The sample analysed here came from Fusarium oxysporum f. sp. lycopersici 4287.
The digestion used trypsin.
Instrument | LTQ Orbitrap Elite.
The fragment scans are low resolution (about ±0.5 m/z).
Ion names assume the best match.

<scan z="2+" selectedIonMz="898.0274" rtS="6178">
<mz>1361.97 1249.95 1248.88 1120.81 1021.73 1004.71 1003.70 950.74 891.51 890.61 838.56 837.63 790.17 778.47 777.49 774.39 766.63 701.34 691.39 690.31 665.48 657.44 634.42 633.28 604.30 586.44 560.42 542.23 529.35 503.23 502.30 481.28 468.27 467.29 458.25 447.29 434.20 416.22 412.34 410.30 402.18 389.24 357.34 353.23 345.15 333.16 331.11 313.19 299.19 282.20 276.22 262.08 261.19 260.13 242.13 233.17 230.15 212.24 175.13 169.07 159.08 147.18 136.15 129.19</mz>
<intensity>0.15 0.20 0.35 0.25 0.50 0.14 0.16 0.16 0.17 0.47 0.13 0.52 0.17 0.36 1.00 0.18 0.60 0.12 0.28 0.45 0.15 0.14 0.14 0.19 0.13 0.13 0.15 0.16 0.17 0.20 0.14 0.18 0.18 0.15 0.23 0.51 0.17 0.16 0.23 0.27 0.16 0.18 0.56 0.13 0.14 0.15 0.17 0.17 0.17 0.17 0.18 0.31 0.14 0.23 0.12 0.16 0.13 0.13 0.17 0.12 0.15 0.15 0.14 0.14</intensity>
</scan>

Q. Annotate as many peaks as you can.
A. 147.18 = y1; 357.34 = y3; 766.63 = y7; 837.63 = y8; 950.74 = y9; 1021.73 = y10; 1120.81 = y11; 1248.88 = y13; 1361.97 = y14; 230.15 = b3; 434.20 = b5; 604.30 = b7; 774.39 = b9; 129.19 = y1-H2O; 212.24 = b3-H2O; 416.22 = b5-H2O; 529.35 = b6-H2O; 586.44 = b7-H2O; 657.44 = b8-H2O; 838.56 = y8 isotope; 1249.95 = y13 isotope

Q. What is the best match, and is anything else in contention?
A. ATGGFLGAVAIAPALQPIK
Posterior probability: 0.99

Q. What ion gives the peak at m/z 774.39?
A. The signal at m/z 774.39 is annotated b9: the first 9 residues (ATGGFLGAV), charge 1+.